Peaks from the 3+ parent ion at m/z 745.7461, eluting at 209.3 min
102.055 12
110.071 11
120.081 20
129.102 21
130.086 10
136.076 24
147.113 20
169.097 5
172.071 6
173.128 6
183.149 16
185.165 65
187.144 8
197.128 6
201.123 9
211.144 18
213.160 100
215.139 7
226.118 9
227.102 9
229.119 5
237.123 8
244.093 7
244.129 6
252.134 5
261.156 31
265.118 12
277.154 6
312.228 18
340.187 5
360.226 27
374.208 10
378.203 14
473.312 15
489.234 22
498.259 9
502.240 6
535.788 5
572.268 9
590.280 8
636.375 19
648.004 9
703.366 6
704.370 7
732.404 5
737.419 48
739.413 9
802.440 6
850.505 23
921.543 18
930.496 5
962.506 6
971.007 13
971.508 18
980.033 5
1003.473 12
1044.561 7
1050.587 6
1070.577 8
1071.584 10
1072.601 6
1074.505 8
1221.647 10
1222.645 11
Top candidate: VIVPLYDTLGNEAITYIVNK
Estimated confidence: 0.99
Precursor error: -1.5 ppm
Share of listed intensity explained: 73%
Cleavages seen: 12 of 19
Observed mass: 2234.216 Da
Residues whose order the peaks leave open: V1-I2, P4-L9, G10-N11
Identified fragments: [(213.16, "b2"), (185.17, "a2"), (737.42, "y6"), (261.16, "y2"), (360.23, "y3"), (136.08, "imm. Y"), (850.51, "y7"), (489.23, "internal-PLYD"), (129.10, "y1-H2O"), (147.11, "y1"), (636.38, "y5"), (921.54, "y8"), (211.14, "internal-PL"), (312.23, "b3"), (183.15, "internal-PL-CO"), (473.31, "y4"), (378.20, "internal-ITY"), (265.12, "internal-TY"), (102.06, "imm. E"), (1222.65, "y11 13C"), (130.09, "y1-NH3"), (374.21, "internal-PLY"), (1221.65, "y11"), (590.28, "internal-PLYDT"), (187.14, "internal-TL-CO"), (237.12, "internal-TY-CO"), (244.09, "internal-NE"), (215.14, "internal-TL"), (244.13, "y2-NH3"), (1050.59, "y9"), (962.51, "y17^2"), (703.37, "internal-PLYDTL"), (197.13, "internal-VP"), (172.07, "internal-GN"), (277.15, "internal-LY")]

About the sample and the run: The sample originates from Homo sapiens. Proteomic profiling of purified human hepatocytes and the HepG2 hepatoma cell line. Runs appear to include lysate (L) and trypsin-digest (T) preparations across several sample batches. Experimental condition: method: Q Exactive, LC-MS/MS. Fragmented by HCD.